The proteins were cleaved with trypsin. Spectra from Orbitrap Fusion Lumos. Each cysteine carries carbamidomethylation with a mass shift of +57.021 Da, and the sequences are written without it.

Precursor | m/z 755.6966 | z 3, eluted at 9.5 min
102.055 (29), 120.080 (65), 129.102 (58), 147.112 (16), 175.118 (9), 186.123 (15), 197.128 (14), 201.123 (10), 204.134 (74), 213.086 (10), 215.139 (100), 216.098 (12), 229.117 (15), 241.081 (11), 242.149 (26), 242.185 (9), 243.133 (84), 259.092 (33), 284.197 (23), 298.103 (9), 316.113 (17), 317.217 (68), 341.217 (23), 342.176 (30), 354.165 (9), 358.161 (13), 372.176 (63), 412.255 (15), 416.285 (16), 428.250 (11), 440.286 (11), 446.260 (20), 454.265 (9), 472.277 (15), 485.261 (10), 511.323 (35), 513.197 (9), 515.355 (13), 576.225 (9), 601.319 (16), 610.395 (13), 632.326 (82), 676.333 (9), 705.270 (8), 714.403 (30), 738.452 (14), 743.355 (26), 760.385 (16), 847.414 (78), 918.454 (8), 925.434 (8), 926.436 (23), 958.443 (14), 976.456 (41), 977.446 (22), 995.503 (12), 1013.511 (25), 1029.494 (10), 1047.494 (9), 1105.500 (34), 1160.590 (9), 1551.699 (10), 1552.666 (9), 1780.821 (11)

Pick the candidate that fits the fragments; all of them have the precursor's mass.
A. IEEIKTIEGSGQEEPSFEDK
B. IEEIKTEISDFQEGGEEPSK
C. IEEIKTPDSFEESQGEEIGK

The answer is IEEIKTPDSFEESQGEEIGK, option C. For the b and y ions, the match counts are 7 for A, 7 for B and 16 for C.

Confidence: firm
Marked peaks: 215.139 = a2+ | 243.133 = b2+ | 632.326 = y6+ | 847.414 = y8+ | 204.134 = y2+ | 317.217 = y3+ | 120.080 = imm(F) | 372.176 = b3+ | 129.102 = y1-H2O+ | 976.456 = y9+ | 1105.500 = y10+ | 259.092 = EE internal | 714.403 = b6+ | 102.055 = imm(E) | 743.355 = y7-NH3+ | 1013.511 = b9+ | 446.260 = y4+ | 316.113 = GEE internal | 760.385 = y7+ | 147.112 = y1+ | 186.123 = y2-H2O+ | 472.277 = EIKT internal | 958.443 = y9-H2O+ | 995.503 = b9-H2O+ | 216.098 = SQ internal | 241.081 = EE-H2O internal | 440.286 = IKTP internal | 1780.821 = y16+ | 428.250 = y4-H2O+ | 213.086 = PD internal | 485.261 = b4+ | 242.185 = IK internal | 298.103 = GEE-H2O internal | 354.165 = b3-H2O+ | 1160.590 = b10+ | 576.225 = PDSFE internal | 705.270 = PDSFEE internal